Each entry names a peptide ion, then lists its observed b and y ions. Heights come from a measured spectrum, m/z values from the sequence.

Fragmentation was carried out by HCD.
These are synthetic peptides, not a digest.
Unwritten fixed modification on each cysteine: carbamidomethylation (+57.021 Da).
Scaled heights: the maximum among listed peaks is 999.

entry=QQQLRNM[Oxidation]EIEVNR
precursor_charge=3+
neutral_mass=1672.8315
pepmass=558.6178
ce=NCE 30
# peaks
175.119 ... 103 = y_1 | 257.124 ... 147 = b_2 | 289.162 ... 59 = y_2 | 388.230 ... 309 = y_3 | 517.273 ... 999 = y_4
588.793 ... 543 = y_9++ | 630.357 ... 543 = y_5 | 645.335 ... 646 = y_10++ | 709.364 ... 955 = y_11++ | 759.400 ... 220 = y_6
773.394 ... 147 = y_12++ | 906.435 ... 15 = y_7 | 1020.478 ... 15 = y_8

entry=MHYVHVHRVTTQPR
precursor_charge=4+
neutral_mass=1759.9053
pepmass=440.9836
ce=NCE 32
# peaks
175.119 ... 190 = y_1 | 269.107 ... 320 = b_2 | 272.172 ... 180 = y_2 | 332.190 ... 70 = y_8+++ | 334.652 ... 40 = b_5++
365.212 ... 50 = y_9+++ | 410.899 ... 500 = y_10+++ | 429.251 ... 120 = y_7++ | 432.170 ... 150 = b_3 | 443.921 ... 70 = y_11+++
497.781 ... 999 = y_8++ | 498.276 ... 839 = y_12+++ | 501.278 ... 50 = y_4 | 530.767 ... 30 = b_8++ | 531.238 ... 80 = b_4
543.962 ... 609 = y_13+++ | 547.315 ... 869 = y_9++ | 602.326 ... 90 = y_5 | 615.844 ... 719 = y_10++ | 665.379 ... 519 = y_11++
668.297 ... 40 = b_5 | 701.394 ... 90 = y_6 | 746.910 ... 529 = y_12++

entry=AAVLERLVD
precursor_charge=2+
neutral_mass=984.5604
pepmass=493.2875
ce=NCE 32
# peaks
134.045 ... 50 = y_1 | 143.081 ... 240 = b_2 | 233.113 ... 40 = y_2 | 242.150 ... 180 = b_3 | 320.692 ... 40 = b_6++
355.234 ... 10 = b_4 | 372.716 ... 20 = y_6++ | 502.298 ... 110 = y_4 | 631.341 ... 569 = y_5 | 640.378 ... 140 = b_6
744.425 ... 999 = y_6 | 753.462 ... 170 = b_7 | 843.493 ... 400 = y_7 | 852.530 ... 20 = b_8 | 914.531 ... 60 = y_8

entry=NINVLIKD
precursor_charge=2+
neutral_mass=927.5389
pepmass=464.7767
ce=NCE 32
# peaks
134.045 ... 41 = y_1 | 228.134 ... 459 = b_2 | 262.140 ... 999 = y_2 | 342.177 ... 214 = b_3 | 375.224 ... 418 = y_3
407.755 ... 10 = y_7++ | 441.246 ... 163 = b_4 | 488.308 ... 306 = y_4 | 554.330 ... 41 = b_5 | 587.376 ... 163 = y_5
701.419 ... 612 = y_6 | 814.503 ... 51 = y_7

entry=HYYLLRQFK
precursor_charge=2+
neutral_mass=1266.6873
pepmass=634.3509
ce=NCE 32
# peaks
147.113 ... 260 = y_1 | 294.181 ... 50 = y_2 | 301.130 ... 799 = b_2 | 423.735 ... 30 = b_6++ | 464.193 ... 90 = b_3
484.290 ... 20 = y_7++ | 487.764 ... 50 = b_7++ | 561.298 ... 120 = b_8++ | 565.821 ... 120 = y_8++ | 577.277 ... 50 = b_4
578.341 ... 90 = y_4 | 691.425 ... 140 = y_5 | 804.509 ... 230 = y_6 | 846.462 ... 20 = b_6 | 967.572 ... 999 = y_7
1121.589 ... 30 = b_8 | 1130.636 ... 569 = y_8

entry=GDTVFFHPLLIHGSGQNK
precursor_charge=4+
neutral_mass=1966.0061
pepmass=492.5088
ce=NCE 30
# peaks
147.113 ... 70 = y_1 | 173.056 ... 180 = b_2 | 261.156 ... 70 = y_2 | 274.103 ... 130 = b_3 | 364.178 ... 280 = y_7++
388.556 ... 180 = y_11+++ | 420.720 ... 20 = y_8++ | 434.242 ... 360 = y_12+++ | 446.236 ... 40 = y_4 | 477.262 ... 110 = y_9++
483.265 ... 150 = y_13+++ | 526.940 ... 30 = b_15+++ | 532.288 ... 629 = y_14+++ | 533.268 ... 70 = y_5 | 533.804 ... 90 = y_10++
565.311 ... 230 = y_15+++ | 582.330 ... 999 = y_11++ | 590.289 ... 480 = y_6 | 598.993 ... 80 = y_16+++ | 637.336 ... 40 = y_17+++
650.860 ... 290 = y_12++ | 724.394 ... 100 = y_13++ | 727.348 ... 240 = y_7 | 797.928 ... 180 = y_14++ | 840.432 ... 80 = y_8
847.462 ... 10 = y_15++ | 953.516 ... 60 = y_9 | 1066.600 ... 30 = y_10 | 1163.653 ... 140 = y_11

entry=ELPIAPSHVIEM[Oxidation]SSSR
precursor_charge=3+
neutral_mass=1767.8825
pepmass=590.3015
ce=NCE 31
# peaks
175.119 ... 20 = y_1 | 243.134 ... 100 = b_2 | 340.187 ... 10 = b_3 | 349.183 ... 30 = y_3 | 436.215 ... 60 = y_4
472.764 ... 30 = b_9++ | 531.256 ... 150 = y_9++ | 574.772 ... 60 = y_10++ | 583.250 ... 100 = y_5 | 623.298 ... 639 = y_11++
658.817 ... 999 = y_12++ | 712.293 ... 220 = y_6 | 715.359 ... 200 = y_13++ | 763.885 ... 400 = y_14++ | 825.377 ... 370 = y_7
924.445 ... 150 = y_8 | 1061.504 ... 20 = y_9 | 1148.536 ... 40 = y_10 | 1245.589 ... 70 = y_11

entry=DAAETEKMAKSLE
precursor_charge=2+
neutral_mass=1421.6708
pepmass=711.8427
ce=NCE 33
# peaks
148.060 ... 240 = y_1 | 187.071 ... 999 = b_2 | 258.108 ... 619 = b_3 | 261.145 ... 240 = y_2 | 348.177 ... 50 = y_3
387.151 ... 180 = b_4 | 403.726 ... 20 = y_7++ | 476.271 ... 220 = y_4 | 488.199 ... 90 = b_5 | 518.771 ... 70 = y_9++
547.309 ... 170 = y_5 | 581.774 ... 190 = b_11++ | 583.292 ... 60 = y_10++ | 617.241 ... 70 = b_6 | 618.811 ... 150 = y_11++
638.316 ... 50 = b_12++ | 654.329 ... 50 = y_12++ | 678.349 ... 170 = y_6 | 745.336 ... 40 = b_7 | 806.444 ... 200 = y_7
876.377 ... 150 = b_8 | 935.487 ... 100 = y_8 | 947.414 ... 170 = b_9 | 1036.534 ... 190 = y_9 | 1075.509 ... 50 = b_10
1162.541 ... 30 = b_11 | 1165.577 ... 100 = y_10 | 1236.614 ... 50 = y_11

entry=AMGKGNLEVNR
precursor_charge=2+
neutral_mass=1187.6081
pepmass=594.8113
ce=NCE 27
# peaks
175.119 ... 53 = y_1 | 203.085 ... 105 = b_2 | 289.162 ... 53 = y_2 | 388.230 ... 105 = y_3 | 445.223 ... 53 = b_5
465.262 ... 210 = y_8++ | 493.773 ... 999 = y_9++ | 517.273 ... 158 = y_4 | 559.293 ... 368 = y_10++ | 630.357 ... 105 = y_5
744.400 ... 158 = y_6 | 801.421 ... 946 = y_7 | 986.538 ... 315 = y_9

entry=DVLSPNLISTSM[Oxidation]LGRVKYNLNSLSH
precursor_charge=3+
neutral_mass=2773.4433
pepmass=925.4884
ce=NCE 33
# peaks
156.077 ... 529 = y_1 | 215.103 ... 999 = b_2 | 243.109 ... 430 = y_2 | 328.187 ... 559 = b_3 | 356.193 ... 70 = y_3
415.219 ... 210 = b_4 | 443.225 ... 110 = y_4 | 557.268 ... 100 = y_5 | 626.314 ... 10 = b_6 | 670.352 ... 50 = y_6
694.376 ... 30 = y_12++ | 739.398 ... 40 = b_7 | 750.918 ... 20 = y_13++ | 784.395 ... 70 = y_7 | 824.435 ... 10 = y_14++
867.951 ... 40 = y_15++ | 918.475 ... 70 = y_16++ | 939.515 ... 10 = b_9 | 947.458 ... 80 = y_8 | 961.991 ... 320 = y_17++
1018.533 ... 240 = y_18++ | 1075.075 ... 80 = y_19++ | 1132.097 ... 70 = y_20++ | 1174.621 ... 20 = y_10 | 1180.623 ... 300 = y_21++
1224.139 ... 110 = y_22++ | 1280.681 ... 30 = y_23++ | 1387.744 ... 10 = y_12